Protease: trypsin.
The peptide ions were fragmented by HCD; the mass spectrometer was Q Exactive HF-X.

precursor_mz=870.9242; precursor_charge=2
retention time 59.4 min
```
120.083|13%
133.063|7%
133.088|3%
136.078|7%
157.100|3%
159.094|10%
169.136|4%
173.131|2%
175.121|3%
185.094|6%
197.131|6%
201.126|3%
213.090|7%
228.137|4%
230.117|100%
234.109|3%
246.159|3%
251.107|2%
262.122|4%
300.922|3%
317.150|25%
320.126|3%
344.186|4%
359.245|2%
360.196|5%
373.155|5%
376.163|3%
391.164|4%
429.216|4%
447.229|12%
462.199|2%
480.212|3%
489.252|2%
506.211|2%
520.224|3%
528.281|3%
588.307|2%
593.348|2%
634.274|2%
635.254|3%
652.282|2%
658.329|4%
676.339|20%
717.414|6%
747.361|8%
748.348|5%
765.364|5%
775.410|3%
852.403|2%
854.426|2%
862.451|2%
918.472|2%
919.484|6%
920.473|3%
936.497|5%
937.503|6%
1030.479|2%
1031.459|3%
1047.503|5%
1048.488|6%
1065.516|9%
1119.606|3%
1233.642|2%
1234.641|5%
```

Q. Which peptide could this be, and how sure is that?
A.
#1 EFNFNISNVPVYSPN (near certain)

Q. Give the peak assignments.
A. 230.117 = y2 | 317.150 = y3 | 676.339 = y6 | 120.083 = immonium F | 447.229 = internal PVYS | 1065.516 = b9 | 747.361 = b6-H2O | 213.090 = y2-NH3 | 133.063 = y1 | 136.078 = immonium Y | 1048.488 = b9-NH3 | 185.094 = internal SP | 197.131 = internal VP | 373.155 = b3-H2O | 360.196 = internal PVY | 1047.503 = b9-H2O | 765.364 = b6 | 169.136 = internal VP-CO | 658.329 = y6-H2O | 228.137 = internal NI | 429.216 = internal NISN | 262.122 = internal FN | 391.164 = b3 | 480.212 = y4 | 775.410 = y7 | 157.100 = internal SP-CO | 201.126 = internal IS | 376.163 = internal NFN | 635.254 = b5-NH3 | 520.224 = b4-H2O | 173.131 = internal IS-CO | 652.282 = b5 | 852.403 = b7 | 489.252 = internal NFNI | 634.274 = b5-H2O | 251.107 = internal YS

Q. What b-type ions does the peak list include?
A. b3, b5, b6, b7 and b9.

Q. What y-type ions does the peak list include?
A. y1, y2, y3, y4, y6 and y7.

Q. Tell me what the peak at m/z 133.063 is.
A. m/z 133.063, ion y1, the last residue (N), charge 1+.